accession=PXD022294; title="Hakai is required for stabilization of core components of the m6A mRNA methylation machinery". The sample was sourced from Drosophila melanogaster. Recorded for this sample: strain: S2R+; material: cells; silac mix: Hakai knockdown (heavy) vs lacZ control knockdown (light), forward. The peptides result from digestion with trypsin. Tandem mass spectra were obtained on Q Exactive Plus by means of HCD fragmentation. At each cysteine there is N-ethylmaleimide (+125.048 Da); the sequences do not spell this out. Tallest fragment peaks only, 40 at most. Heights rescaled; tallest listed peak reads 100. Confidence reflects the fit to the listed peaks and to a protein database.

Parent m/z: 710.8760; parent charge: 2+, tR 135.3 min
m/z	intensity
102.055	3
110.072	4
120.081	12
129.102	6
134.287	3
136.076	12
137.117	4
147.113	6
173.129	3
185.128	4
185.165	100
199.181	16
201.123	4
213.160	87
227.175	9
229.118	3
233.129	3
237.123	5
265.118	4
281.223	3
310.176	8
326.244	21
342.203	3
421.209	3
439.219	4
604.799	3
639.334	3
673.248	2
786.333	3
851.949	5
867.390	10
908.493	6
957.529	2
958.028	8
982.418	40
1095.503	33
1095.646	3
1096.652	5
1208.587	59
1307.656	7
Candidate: IVLLDCSLEYK, high
Formula: C65H105N13O20S
Precursor error: +3.9 ppm
Intensity explained: 85%
Bond coverage: 9 of 10
Protein's organism: Drosophila melanogaster
Explained peaks: imm E (102.055), y1-H2O (129.102), imm Y (136.076), y1 (147.113), internal SL-CO (173.129), a2 (185.165), internal LL-CO (199.181), internal SL (201.123), b2 (213.160), internal LL (227.175), internal LD (229.118), y2 (310.176), b3 (326.244), internal LLD (342.203), y3-H2O (421.209), y3 (439.219), y9++ (604.799), y5 (639.334), y6 (867.390), y7 (982.418), y8 (1095.503), y9 (1208.587), y10 (1307.656)